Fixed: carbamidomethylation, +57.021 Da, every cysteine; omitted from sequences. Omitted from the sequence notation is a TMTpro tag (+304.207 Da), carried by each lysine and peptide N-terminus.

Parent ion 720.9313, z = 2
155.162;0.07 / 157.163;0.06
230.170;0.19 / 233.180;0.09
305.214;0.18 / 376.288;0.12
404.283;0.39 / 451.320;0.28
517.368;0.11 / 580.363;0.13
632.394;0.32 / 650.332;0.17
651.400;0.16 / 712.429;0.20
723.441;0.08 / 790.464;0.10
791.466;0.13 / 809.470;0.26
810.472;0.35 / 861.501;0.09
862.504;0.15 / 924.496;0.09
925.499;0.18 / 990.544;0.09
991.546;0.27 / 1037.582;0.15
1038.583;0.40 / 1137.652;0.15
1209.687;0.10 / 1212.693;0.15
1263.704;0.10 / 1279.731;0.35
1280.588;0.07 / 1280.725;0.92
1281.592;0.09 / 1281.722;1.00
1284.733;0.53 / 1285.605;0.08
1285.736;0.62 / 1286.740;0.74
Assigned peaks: 451.320 -> y1 +K | 580.363 -> y2 +E | 651.400 -> y3 +A | 809.470 -> y5 +SA | 924.496 -> y6 +D | 1037.582 -> y7 +L | 404.283 -> b1 +V | 517.368 -> b2 +L | 632.394 -> b3 +D | 790.464 -> b5 +SA | 861.501 -> b6 +A | 990.544 -> b7 +E | 791.466 -> y5-H2O | 376.288 -> a1 | 305.214 -> tag ion
Possible identities: {"VLDSAAEK": "99%"}
Modifications: only the fixed ones
Formula: C51[13C]14H111N11[15N]4O20
Calculated mass: 1439.8481 Da
Precursor mass error: -0.0 ppm
Intensity explained: 27%
Bond coverage: 6 of 7
From protein: Glutamate receptor 2 (Gria2, P23819)
Location: 164-171
Taxon: Mus musculus
Observed mass: 1439.848 Da
Peptide ends: one end was not made by the enzyme
Order not fixed by the main ion series: S4-A5

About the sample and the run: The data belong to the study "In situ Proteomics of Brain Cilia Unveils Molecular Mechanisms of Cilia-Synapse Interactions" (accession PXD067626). Taxonomy: Mus musculus. The sample: extract: streptavidin-enriched biotinylated proteins; fraction: fraction 4. Proteolysis: trypsin. The technique used to fragment the peptides was HCD.